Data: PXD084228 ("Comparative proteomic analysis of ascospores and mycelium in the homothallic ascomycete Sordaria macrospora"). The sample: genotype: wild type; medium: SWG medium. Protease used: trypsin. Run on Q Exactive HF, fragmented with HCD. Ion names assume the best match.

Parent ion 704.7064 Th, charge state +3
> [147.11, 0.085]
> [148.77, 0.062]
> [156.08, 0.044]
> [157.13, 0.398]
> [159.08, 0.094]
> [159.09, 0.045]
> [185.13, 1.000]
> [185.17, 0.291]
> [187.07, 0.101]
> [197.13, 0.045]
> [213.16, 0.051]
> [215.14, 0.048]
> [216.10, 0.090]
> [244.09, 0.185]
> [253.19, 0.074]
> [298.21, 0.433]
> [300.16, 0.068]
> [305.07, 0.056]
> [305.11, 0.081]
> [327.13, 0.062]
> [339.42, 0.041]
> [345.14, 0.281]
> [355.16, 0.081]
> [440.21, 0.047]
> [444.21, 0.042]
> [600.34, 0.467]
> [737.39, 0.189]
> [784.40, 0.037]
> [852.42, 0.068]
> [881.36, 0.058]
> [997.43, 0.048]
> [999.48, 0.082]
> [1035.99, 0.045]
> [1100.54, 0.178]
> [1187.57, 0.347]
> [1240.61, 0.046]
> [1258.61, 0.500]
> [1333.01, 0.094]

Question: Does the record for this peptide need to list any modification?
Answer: No, there is none to report.

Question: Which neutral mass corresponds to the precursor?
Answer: First m/z − 1.00728, then × 3: 2111.097 Da.

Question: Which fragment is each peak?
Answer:
y1: 147.11
y5: 600.34
y6: 737.39
y7: 852.42
y8: 999.48
y9: 1100.54
y10: 1187.57
y11: 1258.61
b2: 185.13
b3: 298.21
y11-H2O: 1240.61
a2: 157.13
internal-TG: 159.08
internal-LV-CO: 185.17
internal-GE: 187.07
internal-LV: 213.16
internal-TGG: 216.10
internal-GGE: 244.09
internal-GEI: 300.16
internal-TGGE: 345.14
internal-PEQ: 355.16

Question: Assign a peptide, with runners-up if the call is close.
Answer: LALVTGGEIASTFDHPEQVK
Reliability: very high
Other contenders: none found

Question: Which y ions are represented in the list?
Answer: y1, y5, y6, y7, y8, y9, y10 and y11.

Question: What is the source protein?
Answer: CCT-beta (SMACR_03648, A0A8S9A137), residues 275 to 294.